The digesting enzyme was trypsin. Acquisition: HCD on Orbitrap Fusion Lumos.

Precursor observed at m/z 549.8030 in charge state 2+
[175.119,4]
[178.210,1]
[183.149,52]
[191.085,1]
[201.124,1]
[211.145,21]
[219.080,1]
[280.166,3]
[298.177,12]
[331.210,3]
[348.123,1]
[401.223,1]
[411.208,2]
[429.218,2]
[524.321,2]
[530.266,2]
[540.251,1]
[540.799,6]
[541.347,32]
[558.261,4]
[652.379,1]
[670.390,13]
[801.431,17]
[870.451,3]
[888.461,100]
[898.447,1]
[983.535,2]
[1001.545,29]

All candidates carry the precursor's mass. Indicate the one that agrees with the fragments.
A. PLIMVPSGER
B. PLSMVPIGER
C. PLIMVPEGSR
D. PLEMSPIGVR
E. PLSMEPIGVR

Which one? E, PLSMEPIGVR. Matched b and y ion counts: 4 for A, 9 for B, 4 for C, 7 for D and 12 for E.

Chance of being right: 0.99
Annotated peaks:
ion	m/z
y1	175.12
a2	183.15
SM-CO internal	191.09
LS internal	201.12
b2	211.15
SM internal	219.08
b3-H2O	280.17
b3	298.18
y3	331.21
SME internal	348.12
y7 2+	401.22
b4-H2O	411.21
b4	429.22
y5-NH3	524.32
a5	530.27
b5-H2O	540.25
prec-H2O 2+	540.80
y5	541.35
b5	558.26
y6-H2O	652.38
y6	670.39
y7	801.43
y8-H2O	870.45
y8	888.46
y9-H2O	983.54
y9	1001.55